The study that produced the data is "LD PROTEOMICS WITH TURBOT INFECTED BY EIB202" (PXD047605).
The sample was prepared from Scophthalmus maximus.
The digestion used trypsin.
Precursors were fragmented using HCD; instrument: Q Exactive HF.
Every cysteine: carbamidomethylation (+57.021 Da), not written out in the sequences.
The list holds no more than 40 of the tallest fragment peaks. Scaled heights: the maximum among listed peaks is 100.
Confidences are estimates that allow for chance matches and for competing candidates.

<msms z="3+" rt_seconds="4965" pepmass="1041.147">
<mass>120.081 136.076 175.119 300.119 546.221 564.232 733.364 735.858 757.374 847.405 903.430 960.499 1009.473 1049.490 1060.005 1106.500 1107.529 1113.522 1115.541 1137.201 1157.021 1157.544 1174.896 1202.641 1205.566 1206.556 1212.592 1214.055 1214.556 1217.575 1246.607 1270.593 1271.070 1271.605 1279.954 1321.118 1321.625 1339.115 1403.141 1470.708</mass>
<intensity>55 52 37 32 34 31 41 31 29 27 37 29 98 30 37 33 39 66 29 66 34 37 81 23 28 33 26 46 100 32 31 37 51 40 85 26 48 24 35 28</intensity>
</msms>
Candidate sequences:
* ETSYTLNTDSLDWALYDHLM[+15.9949]DFLADR - low, 60%
Peak assignments: {"1214.556": "y(20)(2+) 13C", "120.081": "imm F", "136.076": "imm Y", "1321.625": "y(22)(2+) 13C", "1214.055": "y(20)(2+)", "1270.593": "y(21)(2+)", "175.119": "y(1)", "1157.021": "y(19)(2+)", "1106.500": "y(18)(2+)", "300.119": "b(3)-H2O", "564.232": "b(5)-H2O", "1115.541": "y(9)-H2O", "1321.118": "y(22)(2+)"}